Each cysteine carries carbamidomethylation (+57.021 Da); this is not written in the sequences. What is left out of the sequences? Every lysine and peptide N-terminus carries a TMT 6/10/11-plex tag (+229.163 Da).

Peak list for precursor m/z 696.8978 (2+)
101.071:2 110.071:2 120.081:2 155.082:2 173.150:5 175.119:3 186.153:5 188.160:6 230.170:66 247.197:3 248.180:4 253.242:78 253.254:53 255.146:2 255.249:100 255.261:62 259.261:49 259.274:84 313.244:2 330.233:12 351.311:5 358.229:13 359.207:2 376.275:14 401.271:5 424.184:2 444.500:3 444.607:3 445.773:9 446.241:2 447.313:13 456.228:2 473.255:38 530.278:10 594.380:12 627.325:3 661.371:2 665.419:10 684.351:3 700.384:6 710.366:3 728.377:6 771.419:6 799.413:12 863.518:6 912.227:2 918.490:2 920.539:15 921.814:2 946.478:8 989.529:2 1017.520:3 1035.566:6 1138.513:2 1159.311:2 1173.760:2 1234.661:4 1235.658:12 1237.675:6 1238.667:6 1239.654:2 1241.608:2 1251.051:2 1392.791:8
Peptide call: QDGPTAFAK [99%]
Modifications: only the fixed ones
Theoretical neutral mass: 1391.7815 Da
Precursor mass error: -0.3 ppm
Intensity explained: 34%
Backbone bonds with an ion: 8 of 8
Protein: Pyruvate carboxylase (MGAL_10B041924, A0A8B6G4G5)
Residues: 113-121
Observed mass: 1391.781 Da
Stretches of unproven order: none
Identified fragments:
m/z 376.275: y1 +K
m/z 447.313: y2 +A
m/z 594.380: y3 +F
m/z 665.419: y4 +A
m/z 863.518: y6 +PT
m/z 920.539: y7 +G
m/z 1035.566: y8 +D
m/z 358.229: b1 +Q
m/z 473.255: b2 +D
m/z 530.278: b3 +G
m/z 627.325: b4 +P
m/z 728.377: b5 +T
m/z 799.413: b6 +A
m/z 946.478: b7 +F
m/z 1017.520: b8 +A
m/z 456.228: b2-NH3
m/z 710.366: b5-H2O
m/z 330.233: a1
m/z 700.384: a5
m/z 771.419: a6
m/z 918.490: a7
m/z 989.529: a8
m/z 1392.791: prec
m/z 101.071: Q immonium
m/z 120.081: F immonium
m/z 230.170: tag ion

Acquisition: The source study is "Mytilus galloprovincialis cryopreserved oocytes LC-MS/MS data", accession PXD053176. Sample: Mytilus galloprovincialis. Conditions of this sample: material: oocytes; multiplexed conditions: seawater control, DMSO 1.5 M, ethylene glycol 1.5 M, each cryoprotectant with flash freezing or monitored slow freezing; fraction: 5. Protein digestion was performed with trypsin. Instrument of acquisition: LTQ Orbitrap Elite.